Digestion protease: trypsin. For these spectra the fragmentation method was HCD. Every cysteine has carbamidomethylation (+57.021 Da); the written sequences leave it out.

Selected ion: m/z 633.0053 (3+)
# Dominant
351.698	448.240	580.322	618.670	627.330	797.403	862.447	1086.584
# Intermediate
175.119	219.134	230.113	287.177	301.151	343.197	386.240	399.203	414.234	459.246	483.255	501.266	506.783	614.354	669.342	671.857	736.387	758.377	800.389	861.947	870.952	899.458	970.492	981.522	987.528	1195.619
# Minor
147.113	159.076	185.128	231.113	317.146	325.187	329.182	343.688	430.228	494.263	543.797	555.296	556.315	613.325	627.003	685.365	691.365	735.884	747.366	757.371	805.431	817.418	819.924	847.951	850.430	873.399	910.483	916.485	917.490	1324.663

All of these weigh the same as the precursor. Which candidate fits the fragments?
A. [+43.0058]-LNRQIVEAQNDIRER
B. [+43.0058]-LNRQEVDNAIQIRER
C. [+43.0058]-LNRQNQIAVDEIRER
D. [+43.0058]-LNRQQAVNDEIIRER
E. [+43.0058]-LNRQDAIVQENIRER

C, namely [+43.0058]-LNRQNQIAVDEIRER. The matched b and y ions number 9 for A, 8 for B, 19 for C, 8 for D and 9 for E.

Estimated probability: 99%
Annotation:
175.119  y1
287.177  y4(2+)
351.698  y5(2+)
817.418  y6
916.485  y7
987.528  y8
494.263  y8(2+)
671.857  y11(2+)
735.884  y12(2+)
870.952  y14(2+)
555.296  b4
669.342  b5
797.403  b6
399.203  b6(2+)
910.483  b7
981.522  b8
1195.619  b10
1324.663  b11
861.947  b14(2+)
556.315  y4-NH3
685.365  y5-NH3
800.389  y6-NH3
899.458  y7-NH3
970.492  y8-NH3
805.431  y13-NH3(2+)
862.447  y14-NH3(2+)
627.003  prec-H2O(3+)
627.330  prec-NH3(3+)
185.128  int. IA
736.387  y12(2+)+i